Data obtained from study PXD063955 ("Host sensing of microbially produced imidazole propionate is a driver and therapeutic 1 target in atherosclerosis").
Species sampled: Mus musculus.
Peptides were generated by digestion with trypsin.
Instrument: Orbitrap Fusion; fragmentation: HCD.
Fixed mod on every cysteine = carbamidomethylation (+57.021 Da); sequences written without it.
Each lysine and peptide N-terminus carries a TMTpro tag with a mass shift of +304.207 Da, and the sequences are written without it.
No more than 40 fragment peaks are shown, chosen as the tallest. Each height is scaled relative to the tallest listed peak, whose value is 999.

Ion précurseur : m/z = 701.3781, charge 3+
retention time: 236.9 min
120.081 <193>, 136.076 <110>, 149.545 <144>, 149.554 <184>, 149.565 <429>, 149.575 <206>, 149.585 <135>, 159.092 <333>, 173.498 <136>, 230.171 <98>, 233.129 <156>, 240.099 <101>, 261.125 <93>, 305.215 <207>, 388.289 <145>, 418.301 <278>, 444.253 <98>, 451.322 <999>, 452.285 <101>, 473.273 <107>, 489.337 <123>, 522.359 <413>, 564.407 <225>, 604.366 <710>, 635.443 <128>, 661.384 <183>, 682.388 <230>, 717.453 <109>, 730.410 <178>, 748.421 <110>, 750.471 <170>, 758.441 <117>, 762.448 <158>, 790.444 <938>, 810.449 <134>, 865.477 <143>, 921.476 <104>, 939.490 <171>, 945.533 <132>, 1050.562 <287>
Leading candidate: LADWPYIEQCAK
Probability correct: 99%
PTMs: only the fixed ones; Formula: C84[13C]14H150N18[15N]4O26S; Precursor error: -1.8 ppm; Intensity explained: 60%; Backbone bonds with an ion: 10 of 11; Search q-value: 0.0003; Organism: Mus musculus
Interpreted peaks: 451.322: y1, 522.359: y2, 682.388: y3, 810.449: y4, 939.490: y5, 418.301: b1, 489.337: b2, 604.366: b3, 790.444: b4, 1050.562: b6, 921.476: y5-H2O, 762.448: a4, 233.129: int. PY-CO, 261.125: int. PY, 136.076: imm. Y, 159.092: imm. W, 305.215: intact tag